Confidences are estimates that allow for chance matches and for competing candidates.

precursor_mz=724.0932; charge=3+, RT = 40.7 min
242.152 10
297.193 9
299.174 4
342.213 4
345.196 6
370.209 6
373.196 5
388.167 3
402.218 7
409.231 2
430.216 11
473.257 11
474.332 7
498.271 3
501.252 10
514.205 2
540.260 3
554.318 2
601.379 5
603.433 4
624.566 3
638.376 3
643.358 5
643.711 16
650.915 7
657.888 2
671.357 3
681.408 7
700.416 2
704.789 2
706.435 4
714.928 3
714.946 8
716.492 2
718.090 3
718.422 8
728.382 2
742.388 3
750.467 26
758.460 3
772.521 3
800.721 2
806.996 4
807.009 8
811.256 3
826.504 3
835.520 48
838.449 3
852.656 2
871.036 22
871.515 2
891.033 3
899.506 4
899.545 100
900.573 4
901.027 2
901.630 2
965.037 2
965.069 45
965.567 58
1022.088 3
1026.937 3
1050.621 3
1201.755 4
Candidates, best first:
#1 AGLMGAGIAQVSVDKGLKTLLK | 99%
PTMs: none
Monoisotopic mass: 2169.2555 Da
Intensity explained: 85%
Bonds covered: 15 of 21
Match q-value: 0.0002
Peak labels: 242.152 b3, 299.174 int(AQV), 345.196 a4, 370.209 int(GIAQ), 373.196 b4, 402.218 a5, 430.216 b5, 473.257 a6, 474.332 y4, 501.252 b6, 540.260 b7-H2O, 601.379 y11²⁺, 643.358 a8, 643.711 y19³⁺, 650.915 y12²⁺, 671.357 b8, 681.408 y20³⁺, 700.416 y21³⁺, 706.435 y13-NH3²⁺, 714.946 y13²⁺, 718.090 parent-H2O³⁺, 718.422 parent-NH3³⁺, 728.382 b16²⁺, 742.388 b9, 750.467 y14²⁺, 772.521 y7, 807.009 y15²⁺, 826.504 y16-H2O²⁺, 835.520 y16²⁺, 871.036 y17²⁺, 891.033 y18-NH3²⁺, 899.506 b19²⁺, 899.545 y18²⁺, 965.069 y19²⁺, 965.567 y19²⁺ M+1, 1201.755 y11

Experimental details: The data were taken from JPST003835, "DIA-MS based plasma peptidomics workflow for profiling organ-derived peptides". The sample was prepared from Mus musculus. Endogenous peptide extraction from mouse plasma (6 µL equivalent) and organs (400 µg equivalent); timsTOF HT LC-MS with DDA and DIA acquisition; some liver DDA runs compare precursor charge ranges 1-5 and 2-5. Conditions of this sample: material: liver; extract: endogenous peptide extract. The spectra come from peptides that were not subjected to protease digestion. Instrument: timsTOF HT.